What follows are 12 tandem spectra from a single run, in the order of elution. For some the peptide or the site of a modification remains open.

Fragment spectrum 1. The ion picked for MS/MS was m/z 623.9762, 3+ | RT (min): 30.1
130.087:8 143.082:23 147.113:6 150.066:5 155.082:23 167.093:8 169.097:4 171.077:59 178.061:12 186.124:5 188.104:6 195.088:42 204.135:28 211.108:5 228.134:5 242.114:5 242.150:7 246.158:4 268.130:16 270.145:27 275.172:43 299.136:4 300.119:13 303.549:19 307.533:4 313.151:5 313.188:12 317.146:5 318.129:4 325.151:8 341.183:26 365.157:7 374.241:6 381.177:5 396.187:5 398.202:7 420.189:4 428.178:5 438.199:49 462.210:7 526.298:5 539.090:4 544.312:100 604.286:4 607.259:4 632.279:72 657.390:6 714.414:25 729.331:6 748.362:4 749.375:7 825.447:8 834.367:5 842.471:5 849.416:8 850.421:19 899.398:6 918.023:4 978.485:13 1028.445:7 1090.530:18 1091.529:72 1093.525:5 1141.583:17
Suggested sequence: GHP[Oxidation]GPP[Oxidation]GPP[Oxidation]GEQGLP[Oxidation]GVAGK (70%) / none of these (30%)
Annotation:
y1 +K: 147.113
y2 +G: 204.135
y3 +A: 275.172
y4 +V: 374.241
y6 +P[Oxidation]G: 544.312
y7 +L: 657.390
y8 +G: 714.414
y9 +Q: 842.471
y12 +P[Oxidation]GE: 1141.583
b2 +GH: 195.088
b4 +P[Oxidation]G: 365.157
b5 +P: 462.210
b7 +P[Oxidation]G: 632.279
b8 +P: 729.331
b10 +P[Oxidation]G: 899.398
b11 +E: 1028.445
b13++ +QG: 607.259
y1-NH3: 130.087
y2-H2O: 186.124
y9-NH3: 825.447
a2: 167.093
a7: 604.286
int P[Oxidation]G-CO: 143.082
int GP: 155.082
int P[Oxidation]G: 171.077
int PP[Oxidation]: 211.108
int GVA: 228.134
int P[Oxidation]GP: 268.130
int P[Oxidation]GV: 270.145
int P[Oxidation]GE: 300.119
int GPP[Oxidation]G: 325.151
int GLP[Oxidation]G: 341.183
int P[Oxidation]GPP[Oxidation]: 381.177
int P[Oxidation]GVAG: 398.202
int P[Oxidation]GEQ: 428.178
int P[Oxidation]GPP[Oxidation]G: 438.199

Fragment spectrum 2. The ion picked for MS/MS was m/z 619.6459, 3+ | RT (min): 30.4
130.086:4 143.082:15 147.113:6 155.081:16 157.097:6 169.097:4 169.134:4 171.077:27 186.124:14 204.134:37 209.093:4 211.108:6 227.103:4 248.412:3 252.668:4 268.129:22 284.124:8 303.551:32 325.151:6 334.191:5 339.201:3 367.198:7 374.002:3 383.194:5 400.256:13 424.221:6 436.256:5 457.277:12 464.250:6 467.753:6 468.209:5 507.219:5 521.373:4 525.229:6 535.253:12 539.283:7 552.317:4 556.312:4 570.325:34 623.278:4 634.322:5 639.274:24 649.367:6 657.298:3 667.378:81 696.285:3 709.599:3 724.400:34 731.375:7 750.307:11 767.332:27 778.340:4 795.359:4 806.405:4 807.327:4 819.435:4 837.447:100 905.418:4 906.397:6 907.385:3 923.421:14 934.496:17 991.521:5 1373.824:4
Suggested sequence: VGPP[Oxidation]GP[Oxidation]SGNAGPP[Oxidation]GPP[Oxidation]GPVGK (65%) / VGP[Oxidation]P[Oxidation]GPSGNAGPP[Oxidation]GPP[Oxidation]GPVGK (5%) / none of these (30%)
Annotation (top candidate):
y1 +K: 147.113
y2 +G: 204.134
y4 +PV: 400.256
y5 +G: 457.277
y6 +P[Oxidation]: 570.325
y7 +P: 667.378
y7++: 334.191
y8 +G: 724.400
y9 +P[Oxidation]: 837.447
y10 +P: 934.496
y10++: 467.753
y11 +G: 991.521
b2 +VG: 157.097
b4 +PP[Oxidation]: 367.198
b5 +G: 424.221
b9: 795.359
b11 +AG: 923.421
y1-NH3: 130.086
y2-H2O: 186.124
b9-NH3: 778.340
b11-H2O: 905.418
b11-NH3: 906.397
a4: 339.201
int P[Oxidation]G-CO: 143.082
int GP: 155.081
int P[Oxidation]G: 171.077
int PP[Oxidation]: 211.108
int GPP[Oxidation]: 268.129
int P[Oxidation]GP[Oxidation]: 284.124
int GPP[Oxidation]G: 325.151
int PP[Oxidation]GPV: 464.250
int PP[Oxidation]GP[Oxidation]S: 468.209
int PP[Oxidation]GP[Oxidation]SG: 525.229
int PP[Oxidation]GPP[Oxidation]G: 535.253

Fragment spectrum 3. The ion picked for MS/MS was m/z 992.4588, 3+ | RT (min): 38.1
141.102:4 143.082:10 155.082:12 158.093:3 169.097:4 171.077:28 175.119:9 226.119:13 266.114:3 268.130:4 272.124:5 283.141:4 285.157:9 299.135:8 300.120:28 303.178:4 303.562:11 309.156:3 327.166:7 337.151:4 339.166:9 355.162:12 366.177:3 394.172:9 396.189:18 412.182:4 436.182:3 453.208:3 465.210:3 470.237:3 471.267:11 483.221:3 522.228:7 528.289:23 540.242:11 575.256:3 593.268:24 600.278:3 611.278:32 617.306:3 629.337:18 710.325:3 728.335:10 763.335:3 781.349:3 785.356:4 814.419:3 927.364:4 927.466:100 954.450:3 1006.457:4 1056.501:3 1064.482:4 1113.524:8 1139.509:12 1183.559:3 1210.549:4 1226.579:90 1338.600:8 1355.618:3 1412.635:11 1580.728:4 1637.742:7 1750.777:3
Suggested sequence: GPP[Oxidation]GASGAP[Oxidation]GPQGFQGPAGEP[Oxidation]GEP[Oxidation]GQTGPAGAR (70%) / GP[Oxidation]PGASGAP[Oxidation]GPQGFQGPAGEP[Oxidation]GEP[Oxidation]GQTGPAGAR (5%) / none of these (25%)
Annotation (top candidate):
y1 +R: 175.119
y3 +GA: 303.178
y5 +PA: 471.267
y6 +G: 528.289
y7 +T: 629.337
y9 +GQ: 814.419
y10 +P[Oxidation]: 927.466
y11 +E: 1056.501
y12 +G: 1113.524
y13 +P[Oxidation]: 1226.579
y14 +E: 1355.618
y15 +G: 1412.635
y17 +PA: 1580.728
y18 +G: 1637.742
b2 +GP: 155.082
b3 +P[Oxidation]: 268.130
b5 +GA: 396.189
b6 +S: 483.221
b7 +G: 540.242
b8 +A: 611.278
b10 +P[Oxidation]G: 781.349
b12 +PQ: 1006.457
b14 +GF: 1210.549
b15 +Q: 1338.600
y1-NH3: 158.093
b6-H2O: 465.210
b7-H2O: 522.228
b8-H2O: 593.268
b10-H2O: 763.335
int PA-CO: 141.102
int P[Oxidation]G-CO: 143.082
int PA: 169.097
int P[Oxidation]G: 171.077
int PQ: 226.119
int GPQ: 283.141
int P[Oxidation]GQ: 299.135
int GEP[Oxidation]: 300.120
int TGPA: 327.166
int PP[Oxidation]GA: 339.166
int PAGE: 355.162
int P[Oxidation]GPQG: 453.208
int P[Oxidation]GPQGF: 600.278

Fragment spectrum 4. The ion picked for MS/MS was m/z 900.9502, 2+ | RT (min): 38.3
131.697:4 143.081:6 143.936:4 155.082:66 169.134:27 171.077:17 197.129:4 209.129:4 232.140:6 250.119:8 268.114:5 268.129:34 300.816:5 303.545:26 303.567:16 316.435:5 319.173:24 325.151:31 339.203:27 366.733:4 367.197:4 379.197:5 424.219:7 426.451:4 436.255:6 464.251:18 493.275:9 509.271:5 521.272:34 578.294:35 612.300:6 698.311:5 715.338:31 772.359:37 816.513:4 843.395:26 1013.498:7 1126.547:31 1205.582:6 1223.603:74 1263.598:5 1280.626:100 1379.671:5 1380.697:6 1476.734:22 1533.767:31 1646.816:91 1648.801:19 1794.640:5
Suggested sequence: GPP[Oxidation]GPVGPP[Oxidation]GLAGPP[Oxidation]GESGR (70%) / none of these (30%)
Annotation:
y2 +GR: 232.140
y3 +S: 319.173
y7: 715.338
y8 +G: 772.359
y9 +A: 843.395
y11 +GL: 1013.498
y12 +P[Oxidation]: 1126.547
y13 +P: 1223.603
y13++: 612.300
y14 +G: 1280.626
y16 +PV: 1476.734
y17 +G: 1533.767
y18 +P[Oxidation]: 1646.816
b2 +GP: 155.082
b3 +P[Oxidation]: 268.129
b4 +G: 325.151
b6 +PV: 521.272
b7 +G: 578.294
y7-NH3: 698.311
y13-H2O: 1205.582
y14-NH3: 1263.598
b3-H2O: 250.119
a6: 493.275
int P[Oxidation]G-CO: 143.081
int PV-CO: 169.134
int P[Oxidation]G: 171.077
int PV: 197.129
int LAGP: 339.203
int P[Oxidation]GPV: 367.197
int P[Oxidation]GPVG: 424.219
int PP[Oxidation]GPV: 464.251
int PP[Oxidation]GLAG: 509.271

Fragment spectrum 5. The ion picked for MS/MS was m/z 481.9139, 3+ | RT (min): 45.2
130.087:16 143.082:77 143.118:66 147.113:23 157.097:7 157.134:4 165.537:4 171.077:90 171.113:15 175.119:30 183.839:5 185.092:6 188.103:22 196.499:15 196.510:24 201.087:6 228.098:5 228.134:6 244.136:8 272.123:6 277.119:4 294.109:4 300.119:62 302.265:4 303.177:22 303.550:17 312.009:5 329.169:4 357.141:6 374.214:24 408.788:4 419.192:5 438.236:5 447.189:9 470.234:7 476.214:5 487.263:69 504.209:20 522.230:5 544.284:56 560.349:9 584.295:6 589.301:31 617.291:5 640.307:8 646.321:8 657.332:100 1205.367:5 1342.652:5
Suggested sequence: GLP[Oxidation]GEFGLP[Oxidation]GP[Oxidation]AGAR (70%) / none of these (30%)
Annotation:
y1 +R: 175.119
y3 +GA: 303.177
y4 +A: 374.214
y5 +P[Oxidation]: 487.263
y5++: 244.136
y6 +G: 544.284
y7 +P[Oxidation]: 657.332
y7++: 329.169
b2 +GL: 171.113
b6: 617.291
y7-NH3: 640.307
a2: 143.118
a6: 589.301
int P[Oxidation]G-CO: 143.082
int P[Oxidation]A-CO: 157.097
int P[Oxidation]G: 171.077
int P[Oxidation]A: 185.092
int EF: 277.119
int P[Oxidation]GE: 300.119
int P[Oxidation]GEF: 447.189
int P[Oxidation]GEFG: 504.209

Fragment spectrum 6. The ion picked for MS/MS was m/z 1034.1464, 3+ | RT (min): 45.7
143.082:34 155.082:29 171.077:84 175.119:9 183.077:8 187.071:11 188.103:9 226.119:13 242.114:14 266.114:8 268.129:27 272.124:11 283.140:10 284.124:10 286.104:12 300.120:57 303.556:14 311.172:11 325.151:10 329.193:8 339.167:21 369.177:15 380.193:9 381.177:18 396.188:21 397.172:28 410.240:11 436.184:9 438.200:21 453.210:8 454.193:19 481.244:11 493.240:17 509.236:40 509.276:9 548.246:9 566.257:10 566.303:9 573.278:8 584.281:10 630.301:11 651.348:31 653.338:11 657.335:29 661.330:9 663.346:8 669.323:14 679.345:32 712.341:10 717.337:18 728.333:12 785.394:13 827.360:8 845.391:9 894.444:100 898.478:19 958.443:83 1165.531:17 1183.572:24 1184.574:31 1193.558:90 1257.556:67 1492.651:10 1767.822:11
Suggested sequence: GLP[Oxidation]GPP[Oxidation]GAPGPQGFQGPP[Oxidation]GEP[Oxidation]GEP[Oxidation]GASGPM[Oxidation]GPR (30%) / none of these (70%)
Annotation:
y1 +R: 175.119
y3 +GP: 329.193
y5 +PM[Oxidation]: 573.278
y6 +G: 630.301
y7 +S: 717.337
y9 +GA: 845.391
y10 +P[Oxidation]: 958.443
y13 +P[Oxidation]GE: 1257.556
y17++: 827.360
b8: 679.345
y6-CH4SO: 566.303
y7-CH4SO: 653.338
y10-CH4SO: 894.444
y13-CH4SO: 1193.558
b8-H2O: 661.330
a8: 651.348

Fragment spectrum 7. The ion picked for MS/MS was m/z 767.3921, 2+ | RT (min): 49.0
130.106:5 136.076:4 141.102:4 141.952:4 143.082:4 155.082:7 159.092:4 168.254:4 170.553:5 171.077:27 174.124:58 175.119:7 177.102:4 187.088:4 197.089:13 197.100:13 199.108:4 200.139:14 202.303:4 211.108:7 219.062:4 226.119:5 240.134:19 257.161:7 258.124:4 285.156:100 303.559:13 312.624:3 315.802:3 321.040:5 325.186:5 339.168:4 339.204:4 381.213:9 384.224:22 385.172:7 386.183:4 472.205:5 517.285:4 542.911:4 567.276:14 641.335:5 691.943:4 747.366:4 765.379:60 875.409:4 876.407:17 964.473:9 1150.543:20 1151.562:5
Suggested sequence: [Carbamidomethyl]-VQVWAQPTGESFK (75%) / none of these (25%)
Annotation:
y3 +SFK: 381.213
y5 +GE: 567.276
y7 +PT: 765.379
y9 +AQ: 964.473
y10 +W: 1150.543
b2 +[Carbamidomethyl]-VQ: 285.156
b3 +V: 384.224
b5 +WA: 641.335
y7-H2O: 747.366
y8-NH3: 876.407
a2: 257.161
int PT: 199.108
int QP: 226.119
int WA: 258.124
int PTGE: 385.172
int WAQ: 386.183
int PTGES: 472.205
imm W: 159.092

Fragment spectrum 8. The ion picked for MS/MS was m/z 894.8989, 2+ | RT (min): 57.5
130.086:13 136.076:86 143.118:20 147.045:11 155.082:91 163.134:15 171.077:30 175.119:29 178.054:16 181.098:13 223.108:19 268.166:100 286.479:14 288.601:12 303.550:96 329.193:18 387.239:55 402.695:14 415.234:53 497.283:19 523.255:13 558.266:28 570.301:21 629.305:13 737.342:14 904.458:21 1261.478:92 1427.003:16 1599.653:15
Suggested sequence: PGIFIPSC[Carbamidomethyl]DEDGYYR (90%)
Annotation:
y1 +R: 175.119
y4 +GYY: 558.266
y10: 1261.478
b2 +PG: 155.082
b3 +I: 268.166
b4 +F: 415.234
a4: 387.239
imm Y: 136.076

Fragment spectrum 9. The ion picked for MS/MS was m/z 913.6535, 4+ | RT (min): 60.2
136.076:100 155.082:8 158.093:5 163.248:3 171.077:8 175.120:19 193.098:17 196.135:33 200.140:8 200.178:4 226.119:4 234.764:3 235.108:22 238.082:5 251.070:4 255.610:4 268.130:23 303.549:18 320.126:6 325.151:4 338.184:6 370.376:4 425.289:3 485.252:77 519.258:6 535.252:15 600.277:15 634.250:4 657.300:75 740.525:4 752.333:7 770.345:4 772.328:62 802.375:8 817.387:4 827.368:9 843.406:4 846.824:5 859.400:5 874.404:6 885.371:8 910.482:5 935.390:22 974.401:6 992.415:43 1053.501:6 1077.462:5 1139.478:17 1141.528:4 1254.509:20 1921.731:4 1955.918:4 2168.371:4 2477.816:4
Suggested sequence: GSQGSQGPAGPP[Oxidation]GPP[Oxidation]GPP[Oxidation]GPPGPSGGGYDFGYDGDFYR (10%) / GSQGSQGPAGPP[Oxidation]GPP[Oxidation]GPPGPP[Oxidation]GPSGGGYDFGYDGDFYR (10%) / GSQGSQGPAGPP[Oxidation]GPPGPP[Oxidation]GPP[Oxidation]GPSGGGYDFGYDGDFYR (10%) / none of these (70%)
Annotation (top candidate):
y1 +R: 175.120
y2 +Y: 338.184
y3 +F: 485.252
y4 +D: 600.277
y5 +G: 657.300
y6 +D: 772.328
y7 +Y: 935.390
y8 +G: 992.415
y9 +F: 1139.478
y10 +D: 1254.509
b9: 770.345
b10 +G: 827.368
y1-NH3: 158.093
y8-H2O: 974.401
b9-H2O: 752.333
b13-NH3: 1077.462
int GP: 155.082
int P[Oxidation]G: 171.077
int GPA: 226.119
int GPP[Oxidation]: 268.130
int DFG: 320.126
int GPP[Oxidation]G: 325.151
int PP[Oxidation]GPPG: 519.258
int PP[Oxidation]GPP[Oxidation]G: 535.252
imm Y: 136.076

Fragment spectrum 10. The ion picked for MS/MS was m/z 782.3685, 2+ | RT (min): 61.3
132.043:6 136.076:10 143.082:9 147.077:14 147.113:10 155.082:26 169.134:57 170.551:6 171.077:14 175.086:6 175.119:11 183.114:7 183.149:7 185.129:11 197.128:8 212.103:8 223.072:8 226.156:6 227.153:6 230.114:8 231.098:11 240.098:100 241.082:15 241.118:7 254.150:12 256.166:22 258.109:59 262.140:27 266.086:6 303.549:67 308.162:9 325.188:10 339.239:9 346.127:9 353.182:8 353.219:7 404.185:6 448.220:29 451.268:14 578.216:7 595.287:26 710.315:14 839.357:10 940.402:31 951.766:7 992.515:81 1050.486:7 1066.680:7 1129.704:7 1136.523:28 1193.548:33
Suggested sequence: EQLGPVTQ[Deamidated]DFWDK (99%)
Annotation:
y1 +K: 147.113
y2 +D: 262.140
y3 +W: 448.220
y4 +F: 595.287
y5 +D: 710.315
y6 +Q[Deamidated]: 839.357
y7 +T: 940.402
y9 +PV: 1136.523
y10 +G: 1193.548
b2 +EQ: 258.109
b2-H2O: 240.098
b2-NH3: 241.082
b3-H2O: 353.182
a2: 230.114
int GP: 155.082
int PV-CO: 169.134
int PV: 197.128
int TQ[Deamidated]: 231.098
int GPV: 254.150
int TQ[Deamidated]D: 346.127

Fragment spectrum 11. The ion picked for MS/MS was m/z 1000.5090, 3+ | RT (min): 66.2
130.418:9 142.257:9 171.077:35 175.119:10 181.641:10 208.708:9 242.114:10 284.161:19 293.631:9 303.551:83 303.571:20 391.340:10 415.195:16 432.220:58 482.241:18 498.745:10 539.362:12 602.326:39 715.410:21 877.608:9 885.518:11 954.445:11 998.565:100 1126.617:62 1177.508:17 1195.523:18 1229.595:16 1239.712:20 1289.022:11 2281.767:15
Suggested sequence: GPSGEP[Oxidation]GTAGPP[Oxidation]GTP[Oxidation]GPQGLLGAP[Oxidation]GILGLP[Oxidation]GSR (30%) / none of these (70%)
Annotation:
y1 +R: 175.119
y4 +P[Oxidation]GS: 432.220
y6 +GL: 602.326
y7 +L: 715.410
y9 +GI: 885.518
y10 +P[Oxidation]: 998.565
y12 +GA: 1126.617
y13 +L: 1239.712
b3 +GPS: 242.114
b14: 1195.523
y4-NH3: 415.195
b14-H2O: 1177.508
int P[Oxidation]G: 171.077
int P[Oxidation]GI: 284.161

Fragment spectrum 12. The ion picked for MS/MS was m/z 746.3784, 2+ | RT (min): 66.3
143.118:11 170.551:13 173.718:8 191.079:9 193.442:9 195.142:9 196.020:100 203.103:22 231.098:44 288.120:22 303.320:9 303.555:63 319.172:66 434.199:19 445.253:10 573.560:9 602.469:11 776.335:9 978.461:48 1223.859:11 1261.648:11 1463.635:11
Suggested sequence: TEGLLSGWTLN[Deamidated]GSR (90%)
Annotation:
y3 +GSR: 319.172
y4 +N[Deamidated]: 434.199
y9: 978.461
y12 +GLL: 1261.648
b2 +TE: 231.098
b3 +G: 288.120
a2: 203.103

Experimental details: Derived from Equus caballus. The sample: material: dentin. For digestion, trypsin was used. MS used: Q Exactive HF.